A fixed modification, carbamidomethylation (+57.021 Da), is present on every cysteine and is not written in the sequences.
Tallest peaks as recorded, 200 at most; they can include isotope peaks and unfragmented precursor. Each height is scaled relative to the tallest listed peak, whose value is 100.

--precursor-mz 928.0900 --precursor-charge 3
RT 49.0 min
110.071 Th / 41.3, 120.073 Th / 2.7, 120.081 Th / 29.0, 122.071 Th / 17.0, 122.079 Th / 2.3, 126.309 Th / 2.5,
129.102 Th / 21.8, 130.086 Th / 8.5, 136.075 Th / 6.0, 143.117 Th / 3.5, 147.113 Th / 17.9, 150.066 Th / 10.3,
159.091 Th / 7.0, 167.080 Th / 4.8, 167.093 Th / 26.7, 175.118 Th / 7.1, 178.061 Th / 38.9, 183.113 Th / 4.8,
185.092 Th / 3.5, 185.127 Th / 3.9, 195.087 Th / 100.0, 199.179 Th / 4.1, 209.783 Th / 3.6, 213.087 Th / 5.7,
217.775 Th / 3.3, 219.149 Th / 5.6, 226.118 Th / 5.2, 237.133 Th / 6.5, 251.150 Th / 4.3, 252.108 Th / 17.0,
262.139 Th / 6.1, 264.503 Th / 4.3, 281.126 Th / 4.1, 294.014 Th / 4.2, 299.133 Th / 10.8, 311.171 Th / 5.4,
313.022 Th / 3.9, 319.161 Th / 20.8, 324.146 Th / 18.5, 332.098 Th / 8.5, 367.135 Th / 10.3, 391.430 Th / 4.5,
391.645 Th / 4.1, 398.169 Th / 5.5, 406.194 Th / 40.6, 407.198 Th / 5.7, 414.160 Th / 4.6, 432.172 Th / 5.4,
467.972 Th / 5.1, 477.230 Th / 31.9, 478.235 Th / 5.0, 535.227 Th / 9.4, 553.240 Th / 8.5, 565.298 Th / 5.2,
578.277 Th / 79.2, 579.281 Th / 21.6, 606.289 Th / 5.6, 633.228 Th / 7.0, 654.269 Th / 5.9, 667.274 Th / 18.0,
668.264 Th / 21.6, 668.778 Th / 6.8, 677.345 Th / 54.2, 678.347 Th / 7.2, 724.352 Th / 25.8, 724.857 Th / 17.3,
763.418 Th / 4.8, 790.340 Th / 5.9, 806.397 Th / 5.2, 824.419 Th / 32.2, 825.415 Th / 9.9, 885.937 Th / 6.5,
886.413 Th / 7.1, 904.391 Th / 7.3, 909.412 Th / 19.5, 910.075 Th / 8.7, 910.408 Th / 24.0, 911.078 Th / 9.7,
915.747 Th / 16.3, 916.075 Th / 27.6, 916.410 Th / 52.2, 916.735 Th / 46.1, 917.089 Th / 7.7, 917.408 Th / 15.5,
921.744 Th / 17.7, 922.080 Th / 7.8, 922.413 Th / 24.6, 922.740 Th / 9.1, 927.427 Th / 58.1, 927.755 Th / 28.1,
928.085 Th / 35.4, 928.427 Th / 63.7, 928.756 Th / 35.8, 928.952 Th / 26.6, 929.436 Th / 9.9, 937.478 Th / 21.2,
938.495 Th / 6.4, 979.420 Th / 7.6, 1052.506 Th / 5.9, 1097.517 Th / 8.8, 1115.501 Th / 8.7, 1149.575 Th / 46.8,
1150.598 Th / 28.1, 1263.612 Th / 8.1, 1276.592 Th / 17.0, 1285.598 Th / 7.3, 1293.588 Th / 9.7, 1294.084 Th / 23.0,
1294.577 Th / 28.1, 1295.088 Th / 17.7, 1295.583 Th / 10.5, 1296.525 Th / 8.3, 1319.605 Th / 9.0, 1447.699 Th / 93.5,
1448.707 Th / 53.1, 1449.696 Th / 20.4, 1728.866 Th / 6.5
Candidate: HGDSVDQLCWHPSNPDLFVTASGDK 98%
Mods: only the fixed ones
Molecular formula: C120H176N34O41S
Theoretical neutral mass: 2781.2453 Da
Precursor mass error: +1.0 ppm
Matched intensity: 52%
Backbone bonds with an ion: 12 of 24
From protein: THO complex subunit 3 (THOC3, Q96J01)
Residues: 98-122
Organism: Homo sapiens
Precursor neutral mass: 2781.248 Da
Order taken from the database: H1-G2, D3-H11, P12-S13, P15-L17
Fragment assignments: 110.07 imm. H, 120.08 imm. F, 129.10 y1-H2O, 130.09 y1-NH3, 147.11 y1, 159.09 imm. W, 167.08 internal PS-H2O, 167.09 a2, 185.09 internal PS, 195.09 b2, 213.09 internal PD, 262.14 y2, 281.13 y6-NH3(2+), 299.13 internal PSN, 319.16 y3, 324.15 internal WH, 406.19 y4, 407.20 y4 isotope, 414.16 internal SNPD, 477.23 y5, 478.24 y5 isotope, 578.28 y6, 579.28 y6 isotope, 677.35 y7, 678.35 y7 isotope, 724.35 y14(2+), 724.86 y14(2+) isotope, 806.40 y8-H2O, 824.42 y8, 825.42 y8 isotope, 922.41 parent-NH3(3+), 922.74 parent-NH3(3+) isotope, 928.09 parent(3+), 928.43 parent(3+) isotope, 928.76 parent(3+) 2nd isotope, 1149.58 y11, 1263.61 y12, 1447.70 y14, 1448.71 y14 isotope

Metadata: The sample under study is from Homo sapiens. These are HCD spectra.